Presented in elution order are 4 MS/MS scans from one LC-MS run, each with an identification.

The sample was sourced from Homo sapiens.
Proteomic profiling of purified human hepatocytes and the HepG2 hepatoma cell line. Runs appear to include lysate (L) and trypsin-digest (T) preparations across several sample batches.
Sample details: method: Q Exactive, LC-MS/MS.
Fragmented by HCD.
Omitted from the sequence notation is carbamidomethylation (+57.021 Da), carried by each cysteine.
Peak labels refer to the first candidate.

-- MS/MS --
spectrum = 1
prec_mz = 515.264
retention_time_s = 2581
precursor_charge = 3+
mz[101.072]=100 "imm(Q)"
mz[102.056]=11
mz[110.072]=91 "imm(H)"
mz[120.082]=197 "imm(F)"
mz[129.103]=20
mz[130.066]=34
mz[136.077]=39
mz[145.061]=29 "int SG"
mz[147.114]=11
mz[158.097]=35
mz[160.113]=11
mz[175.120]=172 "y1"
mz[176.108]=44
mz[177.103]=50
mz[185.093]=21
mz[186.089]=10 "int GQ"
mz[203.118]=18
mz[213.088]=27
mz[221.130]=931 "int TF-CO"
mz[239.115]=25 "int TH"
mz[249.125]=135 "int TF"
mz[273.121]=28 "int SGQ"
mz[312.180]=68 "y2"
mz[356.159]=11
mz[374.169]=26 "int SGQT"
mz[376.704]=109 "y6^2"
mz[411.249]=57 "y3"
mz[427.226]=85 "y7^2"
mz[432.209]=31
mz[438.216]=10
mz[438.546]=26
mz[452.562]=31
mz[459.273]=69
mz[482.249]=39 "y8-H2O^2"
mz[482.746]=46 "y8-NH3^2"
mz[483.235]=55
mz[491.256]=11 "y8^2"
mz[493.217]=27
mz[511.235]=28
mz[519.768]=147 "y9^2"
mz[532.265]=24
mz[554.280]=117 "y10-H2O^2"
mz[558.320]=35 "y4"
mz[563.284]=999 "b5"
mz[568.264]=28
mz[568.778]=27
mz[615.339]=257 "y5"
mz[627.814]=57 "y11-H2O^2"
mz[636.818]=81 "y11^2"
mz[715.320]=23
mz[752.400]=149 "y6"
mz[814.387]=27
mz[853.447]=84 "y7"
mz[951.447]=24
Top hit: (ac)-KTFSGQTHGFVHR (confidence 90%)
Share of listed intensity explained: 84%
Protein match: Carboxymethylenebutenolidase homolog (CMBL, Q96DG6)
Location: 205-217
Organism: Homo sapiens

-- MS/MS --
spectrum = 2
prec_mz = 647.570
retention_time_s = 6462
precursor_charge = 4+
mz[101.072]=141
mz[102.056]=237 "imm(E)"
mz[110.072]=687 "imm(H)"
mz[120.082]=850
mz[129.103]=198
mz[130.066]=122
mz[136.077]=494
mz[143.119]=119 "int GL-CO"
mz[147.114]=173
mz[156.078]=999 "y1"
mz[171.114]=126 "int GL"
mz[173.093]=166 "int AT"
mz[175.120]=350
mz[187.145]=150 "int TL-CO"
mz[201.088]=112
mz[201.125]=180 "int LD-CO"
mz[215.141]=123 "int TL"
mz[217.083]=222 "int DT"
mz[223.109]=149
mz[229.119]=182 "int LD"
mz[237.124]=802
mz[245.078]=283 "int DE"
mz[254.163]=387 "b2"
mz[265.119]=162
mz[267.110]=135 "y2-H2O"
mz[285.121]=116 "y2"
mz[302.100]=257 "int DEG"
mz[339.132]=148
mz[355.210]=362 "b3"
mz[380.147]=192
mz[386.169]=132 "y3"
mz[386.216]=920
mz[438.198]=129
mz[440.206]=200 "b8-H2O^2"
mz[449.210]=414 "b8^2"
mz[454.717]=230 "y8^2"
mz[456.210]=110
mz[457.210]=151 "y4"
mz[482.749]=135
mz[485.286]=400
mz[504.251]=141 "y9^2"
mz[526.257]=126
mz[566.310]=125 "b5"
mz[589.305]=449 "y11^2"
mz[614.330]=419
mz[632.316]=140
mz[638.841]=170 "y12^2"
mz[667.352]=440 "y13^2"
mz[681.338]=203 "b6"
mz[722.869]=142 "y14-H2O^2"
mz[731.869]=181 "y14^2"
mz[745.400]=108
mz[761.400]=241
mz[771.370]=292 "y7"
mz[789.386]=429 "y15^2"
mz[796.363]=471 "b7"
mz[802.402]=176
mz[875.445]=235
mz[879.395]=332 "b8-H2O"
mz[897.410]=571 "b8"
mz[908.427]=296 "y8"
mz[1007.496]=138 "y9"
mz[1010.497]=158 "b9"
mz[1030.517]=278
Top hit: RPTPNDDTLDEGVGLVHSNIATEH (confidence 99%)
Share of listed intensity explained: 59%
Protein match: Hydroxymethylglutaryl-CoA synthase, cytoplasmic (HMGCS1, Q01581)
Location: 469-492
Organism: Homo sapiens

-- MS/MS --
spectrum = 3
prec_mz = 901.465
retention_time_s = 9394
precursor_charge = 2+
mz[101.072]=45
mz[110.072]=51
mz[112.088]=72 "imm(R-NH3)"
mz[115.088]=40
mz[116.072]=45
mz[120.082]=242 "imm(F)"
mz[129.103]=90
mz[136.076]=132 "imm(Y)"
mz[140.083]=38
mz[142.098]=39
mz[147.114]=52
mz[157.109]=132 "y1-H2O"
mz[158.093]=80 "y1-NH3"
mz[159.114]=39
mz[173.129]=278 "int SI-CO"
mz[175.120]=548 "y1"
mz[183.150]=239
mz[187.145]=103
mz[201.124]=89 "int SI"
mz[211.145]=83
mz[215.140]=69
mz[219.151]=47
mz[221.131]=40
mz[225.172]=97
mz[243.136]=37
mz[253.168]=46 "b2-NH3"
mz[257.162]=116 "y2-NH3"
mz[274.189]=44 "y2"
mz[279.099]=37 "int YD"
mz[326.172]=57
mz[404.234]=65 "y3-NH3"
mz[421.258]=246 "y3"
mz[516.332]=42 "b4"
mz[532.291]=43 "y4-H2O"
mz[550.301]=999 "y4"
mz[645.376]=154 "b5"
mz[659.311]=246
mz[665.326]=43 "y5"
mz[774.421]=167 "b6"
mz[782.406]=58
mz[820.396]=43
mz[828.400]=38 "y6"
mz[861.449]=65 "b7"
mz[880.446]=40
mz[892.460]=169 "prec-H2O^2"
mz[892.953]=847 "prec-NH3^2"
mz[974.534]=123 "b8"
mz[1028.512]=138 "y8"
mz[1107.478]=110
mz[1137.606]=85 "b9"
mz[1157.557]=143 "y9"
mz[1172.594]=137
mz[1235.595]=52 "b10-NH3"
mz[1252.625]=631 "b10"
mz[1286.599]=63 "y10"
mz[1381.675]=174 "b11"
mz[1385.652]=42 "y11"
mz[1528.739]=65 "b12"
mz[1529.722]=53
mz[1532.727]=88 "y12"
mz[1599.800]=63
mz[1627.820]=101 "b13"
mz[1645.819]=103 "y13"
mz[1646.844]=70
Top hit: RIFVEESIYDEFVR (confidence 99%)
Share of listed intensity explained: 76%
Protein match: Aldehyde dehydrogenase 1A1 (ALDH1A1, P00352)
Location: 308-321
Organism: Homo sapiens

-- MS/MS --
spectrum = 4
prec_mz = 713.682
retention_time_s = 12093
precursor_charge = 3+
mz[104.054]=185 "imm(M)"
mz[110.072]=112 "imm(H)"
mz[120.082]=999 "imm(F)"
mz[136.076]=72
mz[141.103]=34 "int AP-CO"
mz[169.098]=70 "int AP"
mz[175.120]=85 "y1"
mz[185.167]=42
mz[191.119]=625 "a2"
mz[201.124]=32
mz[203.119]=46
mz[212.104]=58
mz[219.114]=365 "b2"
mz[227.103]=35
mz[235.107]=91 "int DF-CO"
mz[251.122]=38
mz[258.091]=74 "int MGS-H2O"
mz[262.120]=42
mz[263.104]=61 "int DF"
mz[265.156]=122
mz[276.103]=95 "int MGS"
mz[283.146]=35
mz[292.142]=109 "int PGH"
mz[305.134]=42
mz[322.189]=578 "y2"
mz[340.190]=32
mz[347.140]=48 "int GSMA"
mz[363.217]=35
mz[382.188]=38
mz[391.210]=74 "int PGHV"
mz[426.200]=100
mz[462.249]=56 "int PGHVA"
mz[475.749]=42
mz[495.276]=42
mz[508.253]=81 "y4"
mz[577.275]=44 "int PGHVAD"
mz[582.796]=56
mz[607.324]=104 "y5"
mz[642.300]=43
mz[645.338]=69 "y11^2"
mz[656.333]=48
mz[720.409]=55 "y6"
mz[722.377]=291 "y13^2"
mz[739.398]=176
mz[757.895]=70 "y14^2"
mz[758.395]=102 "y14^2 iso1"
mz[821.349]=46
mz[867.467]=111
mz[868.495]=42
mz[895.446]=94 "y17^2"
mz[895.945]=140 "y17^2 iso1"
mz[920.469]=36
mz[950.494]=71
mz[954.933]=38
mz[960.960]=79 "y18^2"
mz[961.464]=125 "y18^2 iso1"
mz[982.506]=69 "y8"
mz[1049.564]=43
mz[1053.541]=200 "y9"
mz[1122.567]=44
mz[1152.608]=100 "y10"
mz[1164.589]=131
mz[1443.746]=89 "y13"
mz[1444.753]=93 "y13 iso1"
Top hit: AFMGSMAPGHVADFLVADFR (confidence 99%)
Share of listed intensity explained: 76%
Protein match: Ketohexokinase (KHK, P50053)
Location: 58-77
Organism: Homo sapiens